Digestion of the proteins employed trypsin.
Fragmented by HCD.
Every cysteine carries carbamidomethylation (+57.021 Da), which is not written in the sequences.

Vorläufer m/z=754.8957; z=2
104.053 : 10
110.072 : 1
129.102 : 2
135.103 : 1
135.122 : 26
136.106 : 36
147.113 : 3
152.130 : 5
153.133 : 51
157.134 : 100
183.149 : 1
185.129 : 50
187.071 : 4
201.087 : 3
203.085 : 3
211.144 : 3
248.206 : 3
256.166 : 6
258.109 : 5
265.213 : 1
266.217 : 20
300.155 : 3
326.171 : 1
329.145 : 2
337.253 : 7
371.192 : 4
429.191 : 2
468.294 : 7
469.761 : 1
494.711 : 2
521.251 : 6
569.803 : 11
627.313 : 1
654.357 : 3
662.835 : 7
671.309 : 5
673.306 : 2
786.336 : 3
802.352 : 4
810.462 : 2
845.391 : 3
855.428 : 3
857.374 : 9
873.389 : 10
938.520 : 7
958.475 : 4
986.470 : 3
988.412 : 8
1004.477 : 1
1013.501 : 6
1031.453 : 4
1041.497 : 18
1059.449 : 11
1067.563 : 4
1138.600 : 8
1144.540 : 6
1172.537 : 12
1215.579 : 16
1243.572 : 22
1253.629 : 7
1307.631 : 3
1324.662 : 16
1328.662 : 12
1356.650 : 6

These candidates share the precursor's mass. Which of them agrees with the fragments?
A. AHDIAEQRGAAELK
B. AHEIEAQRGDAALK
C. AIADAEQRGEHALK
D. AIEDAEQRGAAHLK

The peptide is AIADAEQRGEHALK (C). How many b and y ions does each candidate match? 1 for A, 1 for B, 19 for C and 8 for D.

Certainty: very strong, 99%
Annotated peaks:
a2+ 157.13
b2+ 185.13
b10+ 1041.50
y12+ 1324.66
y10++ 569.80
y10+ 1138.60
y11+ 1253.63
y8+ 938.52
y12++ 662.84
y4+ 468.29
b3+ 256.17
b10++ 521.25
a10+ 1013.50
int. EQ 258.11
b4+ 371.19
y9+ 1067.56
int. AD 187.07
int. AE 201.09
b8+ 855.43
y12-NH3+ 1307.63
y6+ 654.36
int. IAD 300.16
y1+ 147.11
int. AEQ 329.15
y7+ 810.46
y1-H2O+ 129.10
y11++ 627.31
y8++ 469.76
imm H 110.07